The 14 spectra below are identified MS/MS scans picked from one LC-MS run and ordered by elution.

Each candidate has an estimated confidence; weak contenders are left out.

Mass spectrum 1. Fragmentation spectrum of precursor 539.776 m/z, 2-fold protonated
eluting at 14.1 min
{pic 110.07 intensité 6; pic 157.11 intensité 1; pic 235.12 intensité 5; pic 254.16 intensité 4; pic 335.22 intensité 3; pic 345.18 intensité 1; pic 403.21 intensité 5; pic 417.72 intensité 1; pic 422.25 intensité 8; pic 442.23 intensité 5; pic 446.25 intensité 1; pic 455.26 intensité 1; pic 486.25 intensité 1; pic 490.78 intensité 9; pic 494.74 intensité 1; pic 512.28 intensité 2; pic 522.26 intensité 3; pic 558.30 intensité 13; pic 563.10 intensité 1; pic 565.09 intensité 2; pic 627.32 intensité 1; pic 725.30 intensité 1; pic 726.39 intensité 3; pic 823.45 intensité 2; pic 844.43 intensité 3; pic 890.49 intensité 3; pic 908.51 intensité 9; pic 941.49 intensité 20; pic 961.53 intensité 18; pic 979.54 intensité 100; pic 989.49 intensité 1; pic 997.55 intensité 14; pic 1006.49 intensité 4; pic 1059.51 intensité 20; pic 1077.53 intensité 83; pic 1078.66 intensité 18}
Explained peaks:
y4 345.18
y5 442.23
y9 844.43
y10 941.49
b2 235.12
b4 403.21
b10 989.49
b5-H2O 522.26
b10-H2O++ 486.25
immonium H 110.07
Match: HPPAHPPPSAA, 0.90

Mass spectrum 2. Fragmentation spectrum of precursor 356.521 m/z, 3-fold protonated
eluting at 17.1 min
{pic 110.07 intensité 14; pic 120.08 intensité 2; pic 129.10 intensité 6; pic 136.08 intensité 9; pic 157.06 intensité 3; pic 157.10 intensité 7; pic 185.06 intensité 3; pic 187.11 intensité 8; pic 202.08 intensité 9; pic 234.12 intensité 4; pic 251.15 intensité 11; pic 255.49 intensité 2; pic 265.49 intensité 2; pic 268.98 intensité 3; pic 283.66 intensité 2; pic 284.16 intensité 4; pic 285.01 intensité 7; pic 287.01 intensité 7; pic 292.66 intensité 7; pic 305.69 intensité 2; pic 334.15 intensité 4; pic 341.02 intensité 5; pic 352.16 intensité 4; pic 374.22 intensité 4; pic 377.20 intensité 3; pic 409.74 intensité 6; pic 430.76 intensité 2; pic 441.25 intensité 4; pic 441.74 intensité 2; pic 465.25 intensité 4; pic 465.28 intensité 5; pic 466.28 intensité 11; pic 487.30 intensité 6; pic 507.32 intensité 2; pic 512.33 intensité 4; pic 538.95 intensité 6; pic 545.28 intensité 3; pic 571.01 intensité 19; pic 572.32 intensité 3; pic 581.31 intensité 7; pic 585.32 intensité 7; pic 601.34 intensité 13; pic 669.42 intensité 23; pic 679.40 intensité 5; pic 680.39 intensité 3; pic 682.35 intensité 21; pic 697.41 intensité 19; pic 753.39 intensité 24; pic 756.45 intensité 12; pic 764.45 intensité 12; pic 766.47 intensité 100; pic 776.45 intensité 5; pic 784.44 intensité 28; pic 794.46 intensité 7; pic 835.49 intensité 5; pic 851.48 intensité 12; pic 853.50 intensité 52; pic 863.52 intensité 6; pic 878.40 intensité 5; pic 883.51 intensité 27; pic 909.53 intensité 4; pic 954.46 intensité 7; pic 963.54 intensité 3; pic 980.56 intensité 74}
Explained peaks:
y3 466.28
y4 581.31
y5 682.35
y6 753.39
y6++ 377.20
y8 954.46
immonium Y 136.08
Match: ISNATDRKY, 0.90

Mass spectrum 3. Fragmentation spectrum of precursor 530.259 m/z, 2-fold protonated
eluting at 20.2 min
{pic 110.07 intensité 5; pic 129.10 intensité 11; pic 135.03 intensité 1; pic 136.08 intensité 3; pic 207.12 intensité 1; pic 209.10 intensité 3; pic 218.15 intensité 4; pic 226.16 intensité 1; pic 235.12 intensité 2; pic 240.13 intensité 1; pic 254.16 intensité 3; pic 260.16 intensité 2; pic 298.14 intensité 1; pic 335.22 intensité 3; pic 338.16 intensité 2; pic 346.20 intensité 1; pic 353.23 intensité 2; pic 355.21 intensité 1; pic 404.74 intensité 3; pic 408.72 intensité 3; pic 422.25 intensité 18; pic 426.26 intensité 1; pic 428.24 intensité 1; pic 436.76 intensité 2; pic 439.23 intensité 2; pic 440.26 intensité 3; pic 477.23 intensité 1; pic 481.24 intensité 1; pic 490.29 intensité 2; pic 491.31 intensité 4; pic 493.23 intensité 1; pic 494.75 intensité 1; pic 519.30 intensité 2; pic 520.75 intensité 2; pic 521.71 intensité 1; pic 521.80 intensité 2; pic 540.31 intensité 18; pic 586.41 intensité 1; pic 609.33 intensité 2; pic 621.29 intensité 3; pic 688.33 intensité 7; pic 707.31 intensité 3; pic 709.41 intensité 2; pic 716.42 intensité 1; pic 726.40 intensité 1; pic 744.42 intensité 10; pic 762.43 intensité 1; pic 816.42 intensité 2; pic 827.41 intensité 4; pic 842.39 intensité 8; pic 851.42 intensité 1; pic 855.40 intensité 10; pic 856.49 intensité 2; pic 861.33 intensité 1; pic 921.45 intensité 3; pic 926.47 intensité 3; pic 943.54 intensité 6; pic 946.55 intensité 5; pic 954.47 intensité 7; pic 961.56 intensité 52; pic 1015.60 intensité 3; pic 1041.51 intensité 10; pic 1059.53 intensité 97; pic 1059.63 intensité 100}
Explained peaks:
y4 439.23
y7 851.42
b2 209.10
b4 493.23
b5 621.29
b7 855.40
b8 954.47
b3-H2O 338.16
a7 827.41
a8 926.47
immonium H 110.07
Match: HAFHQPHVS, 0.90

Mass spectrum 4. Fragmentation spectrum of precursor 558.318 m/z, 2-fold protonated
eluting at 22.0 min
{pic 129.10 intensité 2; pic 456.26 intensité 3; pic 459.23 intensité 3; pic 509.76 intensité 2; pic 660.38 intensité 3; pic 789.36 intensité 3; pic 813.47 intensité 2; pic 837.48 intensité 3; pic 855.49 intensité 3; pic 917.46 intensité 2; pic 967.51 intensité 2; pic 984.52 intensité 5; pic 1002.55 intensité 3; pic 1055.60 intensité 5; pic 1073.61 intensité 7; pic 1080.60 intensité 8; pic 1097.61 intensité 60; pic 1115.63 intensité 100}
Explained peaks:
y5 660.38
b4 456.26
b7 855.49
b8 984.52
b7-H2O 837.48
b8-NH3 967.51
prec 1115.63
Match: ARIDRSREL, 0.90

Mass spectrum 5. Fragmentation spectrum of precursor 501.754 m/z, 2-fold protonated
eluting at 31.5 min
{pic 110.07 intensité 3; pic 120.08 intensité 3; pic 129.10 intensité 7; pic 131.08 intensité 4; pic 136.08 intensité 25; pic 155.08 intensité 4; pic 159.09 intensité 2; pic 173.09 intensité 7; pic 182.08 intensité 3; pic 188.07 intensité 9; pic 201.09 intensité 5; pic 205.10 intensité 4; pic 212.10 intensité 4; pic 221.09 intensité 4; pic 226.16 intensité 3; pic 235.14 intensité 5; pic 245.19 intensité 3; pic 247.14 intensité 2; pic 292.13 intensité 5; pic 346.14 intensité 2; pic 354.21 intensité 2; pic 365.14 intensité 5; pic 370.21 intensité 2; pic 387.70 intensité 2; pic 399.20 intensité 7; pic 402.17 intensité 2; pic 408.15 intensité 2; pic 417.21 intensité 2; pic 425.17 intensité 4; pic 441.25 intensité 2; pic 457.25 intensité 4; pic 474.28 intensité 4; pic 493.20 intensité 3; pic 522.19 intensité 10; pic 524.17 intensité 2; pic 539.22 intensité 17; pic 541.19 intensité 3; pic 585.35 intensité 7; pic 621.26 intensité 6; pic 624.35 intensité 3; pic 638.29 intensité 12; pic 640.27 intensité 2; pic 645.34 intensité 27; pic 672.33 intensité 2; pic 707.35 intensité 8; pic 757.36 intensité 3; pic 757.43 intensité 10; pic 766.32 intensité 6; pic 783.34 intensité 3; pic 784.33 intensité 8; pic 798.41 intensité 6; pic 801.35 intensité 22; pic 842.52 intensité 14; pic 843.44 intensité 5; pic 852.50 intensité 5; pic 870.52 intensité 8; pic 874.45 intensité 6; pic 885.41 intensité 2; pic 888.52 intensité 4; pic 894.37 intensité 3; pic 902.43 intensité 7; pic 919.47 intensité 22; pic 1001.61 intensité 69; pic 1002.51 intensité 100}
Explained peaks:
y1 205.10
y2 292.13
y5 645.34
b8 798.41
y3-H2O 402.17
b3-H2O 212.10
a2 131.08
prec 1002.51
immonium W 159.09
Match: GTAQPKQSW, 0.90

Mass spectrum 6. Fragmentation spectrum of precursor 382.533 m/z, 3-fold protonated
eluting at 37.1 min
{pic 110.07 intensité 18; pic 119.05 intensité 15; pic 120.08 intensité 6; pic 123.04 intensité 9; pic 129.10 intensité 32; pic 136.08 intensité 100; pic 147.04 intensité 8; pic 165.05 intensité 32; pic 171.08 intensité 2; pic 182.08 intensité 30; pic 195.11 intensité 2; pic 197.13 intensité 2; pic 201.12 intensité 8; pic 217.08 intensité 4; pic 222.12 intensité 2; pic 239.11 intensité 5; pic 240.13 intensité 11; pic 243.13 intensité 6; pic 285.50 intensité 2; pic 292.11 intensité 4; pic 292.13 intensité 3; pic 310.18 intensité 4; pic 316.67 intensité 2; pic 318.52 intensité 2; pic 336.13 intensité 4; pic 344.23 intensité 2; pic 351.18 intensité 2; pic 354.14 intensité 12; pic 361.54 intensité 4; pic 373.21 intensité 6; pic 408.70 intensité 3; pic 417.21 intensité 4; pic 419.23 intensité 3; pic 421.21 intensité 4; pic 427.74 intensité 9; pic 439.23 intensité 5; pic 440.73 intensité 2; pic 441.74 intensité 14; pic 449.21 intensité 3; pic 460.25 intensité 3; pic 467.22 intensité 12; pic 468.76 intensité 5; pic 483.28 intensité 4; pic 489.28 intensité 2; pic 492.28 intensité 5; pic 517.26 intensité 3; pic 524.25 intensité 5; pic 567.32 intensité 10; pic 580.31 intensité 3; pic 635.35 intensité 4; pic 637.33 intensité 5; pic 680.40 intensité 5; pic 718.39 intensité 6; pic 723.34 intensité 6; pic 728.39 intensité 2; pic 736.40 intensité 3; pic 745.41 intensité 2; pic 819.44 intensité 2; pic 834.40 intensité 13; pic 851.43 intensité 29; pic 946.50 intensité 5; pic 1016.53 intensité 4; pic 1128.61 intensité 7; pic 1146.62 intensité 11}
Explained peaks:
y1 182.08
b3 344.23
b5 635.35
b6 736.40
b7 851.43
b4-H2O 489.28
b6-H2O 718.39
b7-NH3 834.40
b7-H2O++ 417.21
b8-H2O 946.50
immonium Y 136.08
Match: KSKYQTDLY, 0.99
Likely interfering peptide: HTDILKEKY/3 at m/z 382.88, with b2 239.11, y2 310.18, b3 354.14, b4 467.22, y4 567.32, b5 580.31, y5 680.40

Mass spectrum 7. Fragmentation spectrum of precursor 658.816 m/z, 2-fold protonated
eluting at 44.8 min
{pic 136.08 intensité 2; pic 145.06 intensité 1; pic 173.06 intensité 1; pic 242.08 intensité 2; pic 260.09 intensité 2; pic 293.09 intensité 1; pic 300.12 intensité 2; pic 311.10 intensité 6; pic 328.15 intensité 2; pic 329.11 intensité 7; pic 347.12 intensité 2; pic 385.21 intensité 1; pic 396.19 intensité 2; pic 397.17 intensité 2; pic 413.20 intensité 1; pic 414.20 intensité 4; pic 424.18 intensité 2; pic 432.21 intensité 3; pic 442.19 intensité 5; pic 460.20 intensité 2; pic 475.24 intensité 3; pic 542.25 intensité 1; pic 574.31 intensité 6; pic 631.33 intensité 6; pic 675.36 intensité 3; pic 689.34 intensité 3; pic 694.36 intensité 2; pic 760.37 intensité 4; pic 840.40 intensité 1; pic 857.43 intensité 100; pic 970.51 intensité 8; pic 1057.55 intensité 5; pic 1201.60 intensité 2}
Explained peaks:
y3 475.24
y4 574.31
y5 689.34
y6 760.37
y7 857.43
y8 970.51
y9 1057.55
y11 1201.60
b2 173.06
b3 260.09
b4 347.12
b5 460.20
y7-NH3 840.40
b3-H2O 242.08
b4-H2O 329.11
b5-H2O 442.19
a2 145.06
a5 432.21
internal SSLP 385.21
immonium Y 136.08
Match: DGSSLPADVHRY, 0.99

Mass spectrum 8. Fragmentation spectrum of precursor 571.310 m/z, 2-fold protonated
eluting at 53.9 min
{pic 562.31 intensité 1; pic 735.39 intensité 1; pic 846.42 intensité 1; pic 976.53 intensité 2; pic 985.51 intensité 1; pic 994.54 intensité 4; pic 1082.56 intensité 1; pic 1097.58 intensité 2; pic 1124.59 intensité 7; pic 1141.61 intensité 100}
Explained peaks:
y8 985.51
b6 735.39
b8 976.53
b7-NH3 846.42
prec-H2O++ 562.31
prec 1141.61
Match: RTGTYRQLF, 0.90

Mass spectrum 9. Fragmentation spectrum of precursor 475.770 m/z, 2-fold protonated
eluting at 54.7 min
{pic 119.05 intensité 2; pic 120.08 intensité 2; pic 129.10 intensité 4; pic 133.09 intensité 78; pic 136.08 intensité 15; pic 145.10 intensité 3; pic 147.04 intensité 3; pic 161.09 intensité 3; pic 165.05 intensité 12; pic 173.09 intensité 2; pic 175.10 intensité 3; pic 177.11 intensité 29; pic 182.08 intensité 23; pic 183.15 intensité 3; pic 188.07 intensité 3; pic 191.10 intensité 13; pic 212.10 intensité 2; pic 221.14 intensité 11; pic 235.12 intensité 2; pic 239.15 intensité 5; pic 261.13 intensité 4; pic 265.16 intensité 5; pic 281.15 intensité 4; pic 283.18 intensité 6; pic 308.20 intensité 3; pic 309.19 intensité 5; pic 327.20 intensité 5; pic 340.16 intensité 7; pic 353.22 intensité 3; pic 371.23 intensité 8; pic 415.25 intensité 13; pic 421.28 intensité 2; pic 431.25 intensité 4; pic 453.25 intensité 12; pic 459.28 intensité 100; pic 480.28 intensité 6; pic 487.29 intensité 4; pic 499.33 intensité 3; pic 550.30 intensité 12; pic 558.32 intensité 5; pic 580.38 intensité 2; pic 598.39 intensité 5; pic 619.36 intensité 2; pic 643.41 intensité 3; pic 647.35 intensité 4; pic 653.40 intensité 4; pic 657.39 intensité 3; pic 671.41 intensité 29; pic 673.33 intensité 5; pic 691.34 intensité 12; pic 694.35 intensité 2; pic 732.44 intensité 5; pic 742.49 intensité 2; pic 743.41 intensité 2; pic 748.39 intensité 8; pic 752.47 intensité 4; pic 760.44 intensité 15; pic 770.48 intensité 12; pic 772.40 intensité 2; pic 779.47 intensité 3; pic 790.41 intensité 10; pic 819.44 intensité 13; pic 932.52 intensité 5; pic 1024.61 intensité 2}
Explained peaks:
y2 191.10
b4 453.25
b5 550.30
b6 647.35
b7 760.44
y2-H2O 173.09
y5-H2O 480.28
y8-H2O 819.44
b7-NH3 743.41
a2 183.15
a6 619.36
a7 732.44
Match: IPNQPPLTA, 0.90

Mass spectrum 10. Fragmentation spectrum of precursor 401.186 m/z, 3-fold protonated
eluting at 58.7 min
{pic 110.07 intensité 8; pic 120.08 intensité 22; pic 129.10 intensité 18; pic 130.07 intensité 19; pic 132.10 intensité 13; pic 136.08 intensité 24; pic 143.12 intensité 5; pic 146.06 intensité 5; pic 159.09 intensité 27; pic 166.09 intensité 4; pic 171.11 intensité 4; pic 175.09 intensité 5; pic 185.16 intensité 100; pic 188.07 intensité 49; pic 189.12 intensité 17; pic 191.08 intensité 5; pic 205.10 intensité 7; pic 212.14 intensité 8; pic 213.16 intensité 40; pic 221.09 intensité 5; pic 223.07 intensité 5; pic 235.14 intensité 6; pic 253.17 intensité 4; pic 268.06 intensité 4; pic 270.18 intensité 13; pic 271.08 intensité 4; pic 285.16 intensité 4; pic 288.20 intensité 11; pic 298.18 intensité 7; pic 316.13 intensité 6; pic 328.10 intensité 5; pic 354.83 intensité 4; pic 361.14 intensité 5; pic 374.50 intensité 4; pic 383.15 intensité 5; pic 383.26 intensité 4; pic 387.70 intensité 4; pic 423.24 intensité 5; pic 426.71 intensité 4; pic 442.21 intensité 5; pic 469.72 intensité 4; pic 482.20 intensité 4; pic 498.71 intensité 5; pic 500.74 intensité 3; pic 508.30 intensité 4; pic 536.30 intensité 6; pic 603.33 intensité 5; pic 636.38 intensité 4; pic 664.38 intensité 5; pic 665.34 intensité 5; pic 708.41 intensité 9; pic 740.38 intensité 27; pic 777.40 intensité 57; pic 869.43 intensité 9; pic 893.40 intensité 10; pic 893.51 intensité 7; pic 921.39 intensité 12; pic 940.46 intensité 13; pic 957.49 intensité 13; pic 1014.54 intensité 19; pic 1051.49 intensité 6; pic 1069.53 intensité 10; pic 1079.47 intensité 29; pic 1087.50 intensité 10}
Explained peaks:
y1 205.10
y4 603.33
y5 740.38
y6 869.43
y7++ 500.74
y8 1087.50
y2-H2O 316.13
immonium H 110.07
immonium W 159.09
Match: NSMEHRLEW, 0.90

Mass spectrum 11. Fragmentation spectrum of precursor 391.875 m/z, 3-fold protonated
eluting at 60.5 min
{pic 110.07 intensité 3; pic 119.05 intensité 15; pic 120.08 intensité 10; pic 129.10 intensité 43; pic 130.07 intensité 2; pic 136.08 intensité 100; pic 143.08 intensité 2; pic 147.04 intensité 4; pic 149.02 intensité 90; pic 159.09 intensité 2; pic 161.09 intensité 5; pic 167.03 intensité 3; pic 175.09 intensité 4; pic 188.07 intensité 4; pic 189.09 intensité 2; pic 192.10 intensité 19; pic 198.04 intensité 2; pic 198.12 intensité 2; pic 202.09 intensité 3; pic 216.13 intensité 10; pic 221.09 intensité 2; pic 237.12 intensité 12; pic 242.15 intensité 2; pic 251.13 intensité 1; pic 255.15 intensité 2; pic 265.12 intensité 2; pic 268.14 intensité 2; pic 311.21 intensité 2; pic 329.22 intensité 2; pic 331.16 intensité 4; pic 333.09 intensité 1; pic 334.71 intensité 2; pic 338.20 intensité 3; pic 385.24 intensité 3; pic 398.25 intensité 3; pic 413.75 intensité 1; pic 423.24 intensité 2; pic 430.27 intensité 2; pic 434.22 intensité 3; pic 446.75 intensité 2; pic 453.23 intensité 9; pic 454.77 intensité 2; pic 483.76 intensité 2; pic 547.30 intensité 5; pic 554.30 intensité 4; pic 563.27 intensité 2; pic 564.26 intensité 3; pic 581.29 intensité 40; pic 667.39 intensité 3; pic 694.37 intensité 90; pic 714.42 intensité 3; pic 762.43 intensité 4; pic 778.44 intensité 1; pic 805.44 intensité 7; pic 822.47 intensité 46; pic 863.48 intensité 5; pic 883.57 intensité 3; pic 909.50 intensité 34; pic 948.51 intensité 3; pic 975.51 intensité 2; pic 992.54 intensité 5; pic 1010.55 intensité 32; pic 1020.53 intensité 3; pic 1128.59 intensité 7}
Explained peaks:
y3 453.23
y4 581.29
y5 694.37
y6 822.47
y7 909.50
y8 1010.55
b2 265.12
y4-H2O 563.27
y4-NH3 564.26
y6-NH3 805.44
y8-H2O 992.54
a2 237.12
internal TS-CO 161.09
internal TS 189.09
internal SK-H2O 198.12
internal SK 216.13
internal LQ 242.15
internal SKL-H2O 311.21
internal SKL 329.22
internal LQR 398.25
internal TSKL 430.27
immonium F 120.08
immonium Y 136.08
Match: YTSKLQRMF, 0.99

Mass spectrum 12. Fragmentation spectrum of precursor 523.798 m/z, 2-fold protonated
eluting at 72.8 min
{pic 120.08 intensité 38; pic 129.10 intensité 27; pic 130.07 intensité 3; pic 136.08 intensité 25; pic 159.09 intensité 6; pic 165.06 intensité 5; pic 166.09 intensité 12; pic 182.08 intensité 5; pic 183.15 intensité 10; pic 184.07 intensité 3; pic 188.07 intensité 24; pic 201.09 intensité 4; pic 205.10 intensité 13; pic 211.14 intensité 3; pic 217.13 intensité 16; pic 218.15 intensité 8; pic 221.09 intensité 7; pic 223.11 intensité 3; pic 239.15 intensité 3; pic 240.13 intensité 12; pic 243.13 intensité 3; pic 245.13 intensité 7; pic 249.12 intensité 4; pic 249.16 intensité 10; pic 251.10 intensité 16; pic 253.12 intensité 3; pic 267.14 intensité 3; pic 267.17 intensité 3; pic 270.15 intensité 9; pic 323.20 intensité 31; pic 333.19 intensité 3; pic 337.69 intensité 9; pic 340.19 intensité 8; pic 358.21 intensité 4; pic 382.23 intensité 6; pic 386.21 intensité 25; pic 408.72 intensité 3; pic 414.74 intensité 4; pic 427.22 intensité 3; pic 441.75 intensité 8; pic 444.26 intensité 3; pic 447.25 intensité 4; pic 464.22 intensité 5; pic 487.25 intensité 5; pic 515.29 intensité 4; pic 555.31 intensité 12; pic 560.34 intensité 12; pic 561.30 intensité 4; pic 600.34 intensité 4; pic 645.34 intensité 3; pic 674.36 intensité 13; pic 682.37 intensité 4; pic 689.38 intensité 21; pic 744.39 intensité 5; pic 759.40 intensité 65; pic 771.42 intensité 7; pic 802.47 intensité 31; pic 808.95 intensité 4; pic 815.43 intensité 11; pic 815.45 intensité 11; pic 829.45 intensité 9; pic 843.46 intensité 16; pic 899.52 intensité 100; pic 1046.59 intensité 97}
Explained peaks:
y2 218.15
y4 447.25
y5 560.34
y6 689.38
y7 802.47
y8 899.52
b2 245.13
b3 358.21
b4 487.25
b5 600.34
b7 829.45
y8-NH3++ 441.75
a2 217.13
prec-NH3++ 515.29
prec 1046.59
internal PLE 340.19
internal PLELTQ 682.37
immonium F 120.08
Match: FPLELTQKA, 0.99

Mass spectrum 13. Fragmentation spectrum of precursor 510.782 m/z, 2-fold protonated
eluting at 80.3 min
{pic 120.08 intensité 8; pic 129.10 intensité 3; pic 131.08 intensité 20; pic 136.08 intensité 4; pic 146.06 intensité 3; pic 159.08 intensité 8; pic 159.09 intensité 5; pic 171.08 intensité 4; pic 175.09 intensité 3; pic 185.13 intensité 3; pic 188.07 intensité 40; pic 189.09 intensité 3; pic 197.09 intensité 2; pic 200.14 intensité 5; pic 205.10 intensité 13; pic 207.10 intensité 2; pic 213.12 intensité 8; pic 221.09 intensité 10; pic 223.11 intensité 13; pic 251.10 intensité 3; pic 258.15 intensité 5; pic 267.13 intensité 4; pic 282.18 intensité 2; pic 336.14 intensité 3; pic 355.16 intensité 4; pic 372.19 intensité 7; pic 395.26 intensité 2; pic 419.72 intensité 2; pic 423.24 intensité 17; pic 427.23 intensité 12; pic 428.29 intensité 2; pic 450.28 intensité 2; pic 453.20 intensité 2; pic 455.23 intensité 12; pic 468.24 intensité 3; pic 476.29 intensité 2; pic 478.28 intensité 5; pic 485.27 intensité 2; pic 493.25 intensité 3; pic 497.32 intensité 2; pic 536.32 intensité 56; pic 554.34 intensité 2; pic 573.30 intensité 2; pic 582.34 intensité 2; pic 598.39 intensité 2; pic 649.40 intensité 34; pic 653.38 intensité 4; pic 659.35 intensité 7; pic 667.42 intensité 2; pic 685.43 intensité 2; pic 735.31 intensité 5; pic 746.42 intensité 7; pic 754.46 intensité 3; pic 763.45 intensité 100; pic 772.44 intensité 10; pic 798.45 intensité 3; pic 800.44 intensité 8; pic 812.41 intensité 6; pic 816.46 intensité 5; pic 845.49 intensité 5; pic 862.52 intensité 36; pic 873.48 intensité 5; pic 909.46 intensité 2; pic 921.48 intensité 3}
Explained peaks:
y1 205.10
y2 336.14
y8 921.48
b4 428.29
b6 598.39
b7 685.43
b8 816.46
b7-H2O 667.42
b8-H2O 798.45
immonium W 159.09
Match: VSKIVASMW, 0.90
Likely interfering peptide: SAVNIIRTF/2 at m/z 510.80, with b2 159.08, b3 258.15, y2 267.13, b4 372.19, y3 423.24, b5 485.27, y4 536.32, y5 649.40, b7 754.46, y6 763.45, y7 862.52

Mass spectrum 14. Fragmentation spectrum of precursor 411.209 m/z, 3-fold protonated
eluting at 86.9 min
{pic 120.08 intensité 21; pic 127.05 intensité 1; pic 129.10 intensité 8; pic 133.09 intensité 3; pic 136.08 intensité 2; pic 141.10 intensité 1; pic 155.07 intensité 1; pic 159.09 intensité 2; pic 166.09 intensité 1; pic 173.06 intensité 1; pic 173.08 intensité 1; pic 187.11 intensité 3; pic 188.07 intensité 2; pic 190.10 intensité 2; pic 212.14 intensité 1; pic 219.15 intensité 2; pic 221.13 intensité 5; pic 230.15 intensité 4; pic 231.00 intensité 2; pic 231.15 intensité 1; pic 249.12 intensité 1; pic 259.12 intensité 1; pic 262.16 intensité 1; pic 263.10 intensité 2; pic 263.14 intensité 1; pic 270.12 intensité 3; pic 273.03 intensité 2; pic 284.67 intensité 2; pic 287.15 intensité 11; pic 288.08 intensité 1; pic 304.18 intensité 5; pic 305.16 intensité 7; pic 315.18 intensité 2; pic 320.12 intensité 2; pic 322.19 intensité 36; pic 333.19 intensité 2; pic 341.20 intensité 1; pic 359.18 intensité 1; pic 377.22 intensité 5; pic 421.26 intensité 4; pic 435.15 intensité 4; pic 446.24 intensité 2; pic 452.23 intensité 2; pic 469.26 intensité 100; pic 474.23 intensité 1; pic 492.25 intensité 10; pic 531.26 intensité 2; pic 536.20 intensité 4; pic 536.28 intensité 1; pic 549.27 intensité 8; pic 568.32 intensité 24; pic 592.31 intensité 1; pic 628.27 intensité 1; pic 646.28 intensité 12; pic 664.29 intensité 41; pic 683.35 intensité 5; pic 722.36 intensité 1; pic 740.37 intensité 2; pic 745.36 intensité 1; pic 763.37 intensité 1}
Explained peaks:
y1 166.09
y2 322.19
y3 469.26
y4 568.32
y4++ 284.67
y5 683.35
y6 740.37
b2 230.15
b3 377.22
b4 492.25
b5 549.27
b6 664.29
b7 763.37
y2-H2O 304.18
y2-NH3 305.16
y3-NH3 452.23
y6-H2O 722.36
b2-H2O 212.14
b4-H2O 474.23
b5-H2O 531.26
b6-H2O 646.28
internal DG 173.06
internal TF-CO 221.13
internal TF 249.12
internal FD 263.10
internal DGD 288.08
internal FDG 320.12
internal FDGD 435.15
immonium F 120.08
Match: KTFDGDVFRF, 0.99

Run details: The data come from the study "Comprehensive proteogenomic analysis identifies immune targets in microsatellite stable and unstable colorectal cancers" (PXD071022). Material from Homo sapiens was analysed. Conditions of this sample: material: primary tumor tissue (colon); clinical group: colorectal adenocarcinoma; extract: HLA class I peptides (W6/32 immunoprecipitation). No digest: the peptides were measured without adding a protease. Source instrument: Orbitrap Ascend.